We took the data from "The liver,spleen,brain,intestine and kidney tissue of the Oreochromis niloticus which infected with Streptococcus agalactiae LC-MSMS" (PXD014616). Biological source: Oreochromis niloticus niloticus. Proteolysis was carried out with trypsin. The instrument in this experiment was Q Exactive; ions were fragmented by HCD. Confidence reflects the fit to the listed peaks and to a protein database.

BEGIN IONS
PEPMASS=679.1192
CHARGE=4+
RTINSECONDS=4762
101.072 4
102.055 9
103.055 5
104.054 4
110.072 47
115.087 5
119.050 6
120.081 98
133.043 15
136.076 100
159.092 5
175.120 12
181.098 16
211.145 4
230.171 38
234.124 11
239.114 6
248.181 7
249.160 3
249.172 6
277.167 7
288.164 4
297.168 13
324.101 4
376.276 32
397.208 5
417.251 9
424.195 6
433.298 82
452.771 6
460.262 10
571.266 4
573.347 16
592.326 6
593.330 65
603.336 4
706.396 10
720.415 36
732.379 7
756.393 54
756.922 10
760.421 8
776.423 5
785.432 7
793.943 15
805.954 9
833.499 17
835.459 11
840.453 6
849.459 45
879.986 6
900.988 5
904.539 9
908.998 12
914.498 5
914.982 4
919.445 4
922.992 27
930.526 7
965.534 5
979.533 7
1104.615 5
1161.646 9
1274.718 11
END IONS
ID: [TMT6plex]-TELFIAAEGIHTGQFIYC[Carbamidomethyl]GK[TMT6plex]
How sure: very high
Close rivals: none in contention
Modified residues: a TMT 6/10/11-plex tag on the N-terminus, carbamidomethylation on C18 and a TMT 6/10/11-plex tag on K20; Formula: C119[13C]8H195N27[15N]2O34S; Theoretical neutral mass: 2712.4351 Da; Precursor error: +4.6 ppm; Intensity explained: 78%; Bonds covered: 17 of 19; Order not fixed by the main ion series: T1-E2, A7-E8
Ions assigned:
* 376.276 = y1
* 433.298 = y2
* 593.330 = y3
* 297.168 = y3^2
* 756.393 = y4
* 460.262 = b2
* 573.347 = b3
* 720.415 = b4
* 833.499 = b5
* 904.539 = b6
* 1104.615 = b8
* 1161.646 = b9
* 1274.718 = b10
* 706.396 = b11^2
* 756.922 = b12^2
* 785.432 = b13^2
* 849.459 = b14^2
* 922.992 = b15^2
* 979.533 = b16^2
* 776.423 = b13-18^2
* 840.453 = b14-18^2
* 239.114 = int. HT
* 324.101 = int. YC[Carbamidomethyl]
* 424.195 = int. HTGQ
* 101.072 = imm Q
* 102.055 = imm E
* 110.072 = imm H
* 120.081 = imm F
* 133.043 = imm C(cam)
* 136.076 = imm Y
* 230.171 = intact tag